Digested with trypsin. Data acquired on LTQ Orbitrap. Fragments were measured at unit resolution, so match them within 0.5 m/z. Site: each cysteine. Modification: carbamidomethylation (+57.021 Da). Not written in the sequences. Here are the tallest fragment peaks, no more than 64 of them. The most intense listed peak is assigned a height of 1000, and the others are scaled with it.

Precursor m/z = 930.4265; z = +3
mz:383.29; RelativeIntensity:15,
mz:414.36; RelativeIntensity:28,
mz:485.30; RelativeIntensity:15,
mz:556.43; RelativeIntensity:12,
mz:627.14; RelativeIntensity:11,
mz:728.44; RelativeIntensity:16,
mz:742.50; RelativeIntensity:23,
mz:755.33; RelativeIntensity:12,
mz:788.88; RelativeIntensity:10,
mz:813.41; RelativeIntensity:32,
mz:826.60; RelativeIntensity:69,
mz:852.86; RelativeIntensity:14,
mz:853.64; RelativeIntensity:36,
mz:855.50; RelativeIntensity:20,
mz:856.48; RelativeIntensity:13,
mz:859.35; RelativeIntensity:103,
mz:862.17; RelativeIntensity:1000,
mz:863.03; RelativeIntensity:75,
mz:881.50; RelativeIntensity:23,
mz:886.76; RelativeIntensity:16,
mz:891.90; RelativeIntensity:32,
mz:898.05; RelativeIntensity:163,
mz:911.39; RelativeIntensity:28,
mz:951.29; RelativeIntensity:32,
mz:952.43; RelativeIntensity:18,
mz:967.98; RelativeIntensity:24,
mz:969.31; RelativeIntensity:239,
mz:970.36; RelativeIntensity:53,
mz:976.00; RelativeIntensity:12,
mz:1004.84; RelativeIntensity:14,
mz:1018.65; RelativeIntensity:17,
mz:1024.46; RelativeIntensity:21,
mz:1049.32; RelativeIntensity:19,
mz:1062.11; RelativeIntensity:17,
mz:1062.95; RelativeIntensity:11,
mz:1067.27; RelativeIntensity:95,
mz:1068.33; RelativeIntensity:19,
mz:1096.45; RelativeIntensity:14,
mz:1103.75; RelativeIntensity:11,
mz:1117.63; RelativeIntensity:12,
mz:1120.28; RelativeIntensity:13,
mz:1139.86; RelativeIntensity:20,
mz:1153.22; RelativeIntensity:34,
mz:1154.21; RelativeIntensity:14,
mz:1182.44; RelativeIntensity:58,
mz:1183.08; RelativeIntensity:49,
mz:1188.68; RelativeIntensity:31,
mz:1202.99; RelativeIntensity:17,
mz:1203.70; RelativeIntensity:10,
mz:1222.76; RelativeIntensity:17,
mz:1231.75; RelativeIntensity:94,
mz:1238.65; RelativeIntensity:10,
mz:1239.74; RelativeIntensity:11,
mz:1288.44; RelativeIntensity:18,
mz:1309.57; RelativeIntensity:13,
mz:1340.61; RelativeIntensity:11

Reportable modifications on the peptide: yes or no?
Yes. The peptide carries the following: phosphorylation on S5.

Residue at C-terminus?
Lysine (K).

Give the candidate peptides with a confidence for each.
DVIGS[Phospho]DDEGVPGIDHNAYLDAAAPGIK
Estimated confidence: confident, 99%
Also possible: none

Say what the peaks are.
414.36 [y(4)] | 742.50 [y(8)] | 855.50 [y(9)] | 862.17 [y(17)^2+] | 1231.75 [y(24)^2+] | 859.35 [y(25)^3+] | 911.39 [b(8)] | 1067.27 [b(10)] | 967.98 [b(18)^2+] | 1024.46 [b(19)^2+] | 1153.22 [b(22)^2+] | 826.60 [y(25)-H3PO4^3+] | 969.31 [b(10)-H3PO4] | 1139.86 [b(23)-H3PO4^2+] | 898.05 [precursor-H3PO4^3+] | 856.48 [y(9) isotope] | 970.36 [b(10)-H3PO4 isotope] | 1068.33 [b(10) isotope]

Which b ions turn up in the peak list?
b8, b10, b18, b19 and b22.

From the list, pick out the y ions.
y4, y8, y9, y17, y24 and y25.

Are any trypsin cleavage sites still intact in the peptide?
None were missed.

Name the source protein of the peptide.
Sister chromatid cohesion 1 protein 4 (SYN4, Q8W1Y0), residues 185 to 211 (not unique: other genes encoding it, 4).